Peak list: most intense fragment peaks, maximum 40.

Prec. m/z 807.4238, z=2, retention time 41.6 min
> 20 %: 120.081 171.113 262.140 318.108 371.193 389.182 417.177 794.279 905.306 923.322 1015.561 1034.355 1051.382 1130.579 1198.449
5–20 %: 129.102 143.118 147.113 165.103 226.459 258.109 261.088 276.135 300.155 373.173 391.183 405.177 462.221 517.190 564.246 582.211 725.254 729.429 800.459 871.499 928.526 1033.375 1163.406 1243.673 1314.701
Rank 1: AVEAIDSGAAEQLLAR
P(correct): 0.90
Other possibilities: n/a
Modified residues: none
Explained intensity: 20%
Precursor neutral mass: 1612.833 Da
Identified fragments:
ion	m/z
a2	143.118
b2	171.113
b3	300.155
b4	371.193
y6	729.429
y7	800.459
y8	871.499
y9	928.526
y10	1015.561
y11	1130.579
y12	1243.673
y13	1314.701

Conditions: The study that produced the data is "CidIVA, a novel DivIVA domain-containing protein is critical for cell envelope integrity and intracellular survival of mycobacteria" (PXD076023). Conditions of this sample: organism: Mycobacterium smegmatis; material: cell lysate immunoprecipitate; treatment: anti-FLAG pull-down; time: 12 h growth. Digested with trypsin. Precursors were fragmented using HCD; instrument: orbitrap.